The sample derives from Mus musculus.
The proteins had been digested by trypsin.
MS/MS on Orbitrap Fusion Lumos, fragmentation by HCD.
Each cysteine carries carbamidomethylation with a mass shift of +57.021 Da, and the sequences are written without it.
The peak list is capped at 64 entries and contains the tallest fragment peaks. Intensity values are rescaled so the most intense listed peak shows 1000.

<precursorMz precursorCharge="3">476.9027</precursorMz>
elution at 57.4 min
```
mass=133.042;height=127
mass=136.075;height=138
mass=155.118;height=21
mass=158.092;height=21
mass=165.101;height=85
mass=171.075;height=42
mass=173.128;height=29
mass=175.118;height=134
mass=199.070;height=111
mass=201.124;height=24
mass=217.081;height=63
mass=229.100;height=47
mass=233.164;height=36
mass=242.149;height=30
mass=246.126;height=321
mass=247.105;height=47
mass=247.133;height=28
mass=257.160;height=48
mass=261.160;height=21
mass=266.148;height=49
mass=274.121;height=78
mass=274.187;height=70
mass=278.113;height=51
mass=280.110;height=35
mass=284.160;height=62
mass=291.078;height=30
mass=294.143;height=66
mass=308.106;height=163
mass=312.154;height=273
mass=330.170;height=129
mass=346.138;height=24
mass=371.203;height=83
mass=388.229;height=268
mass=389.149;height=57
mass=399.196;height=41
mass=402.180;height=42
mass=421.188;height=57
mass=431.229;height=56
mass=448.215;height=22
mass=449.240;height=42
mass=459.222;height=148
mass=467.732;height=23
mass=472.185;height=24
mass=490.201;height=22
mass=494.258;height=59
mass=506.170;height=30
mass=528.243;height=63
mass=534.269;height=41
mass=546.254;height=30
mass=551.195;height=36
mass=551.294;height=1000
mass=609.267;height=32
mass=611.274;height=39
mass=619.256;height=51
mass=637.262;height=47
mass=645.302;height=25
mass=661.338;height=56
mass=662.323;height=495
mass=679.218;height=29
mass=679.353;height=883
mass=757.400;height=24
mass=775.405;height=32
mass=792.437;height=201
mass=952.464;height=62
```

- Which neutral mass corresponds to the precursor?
  Computed: 1427.686 Da. Method: (m/z − 1.00728) × 3.

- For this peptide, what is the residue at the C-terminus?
  Arginine, R.

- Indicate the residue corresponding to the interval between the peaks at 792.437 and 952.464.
  The residue mass of cysteine (C) with carbamidomethylation is 160.031, which matches the gap of 160.027.

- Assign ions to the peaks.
  133.042 (C(cam) immonium) | 136.075 (Y immonium) | 158.092 (y1-17) | 173.128 (internal-SI-28) | 175.118 (y1) | 199.070 (b2-18) | 201.124 (internal-SI) | 217.081 (b2) | 233.164 (internal-IF-28) | 242.149 (internal-IQ) | 246.126 (internal-CI-28) | 257.160 (y2-17) | 261.160 (internal-IF) | 274.121 (internal-CI) | 274.187 (y2) | 278.113 (internal-YN) | 280.110 (internal-FC-28) | 308.106 (internal-FC) | 312.154 (b3-18) | 330.170 (b3) | 371.203 (y3-17) | 388.229 (y3) | 402.180 (internal-CIQ) | 421.188 (internal-IFC) | 459.222 (b4-18) | 534.269 (y4-17) | 551.294 (y4) | 609.267 (a5) | 619.256 (b5-18) | 637.262 (b5) | 662.323 (y5-17) | 679.353 (y5) | 775.405 (y6-17) | 792.437 (y6) | 952.464 (y7)

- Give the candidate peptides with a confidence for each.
  - ESIFCIQYNVR (prob. 99%)

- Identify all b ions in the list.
  b2, b3 and b5.

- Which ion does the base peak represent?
  m/z 551.294 is due to y4, that is, the last 4 residues (YNVR), charge 1+.

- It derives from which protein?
  Myosin-4 (Myh4, Q5SX39), residues 813 to 823 (shared; other genes: 3).

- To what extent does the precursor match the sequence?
  We calculate m/z 476.9029, so the error is -0.3 ppm.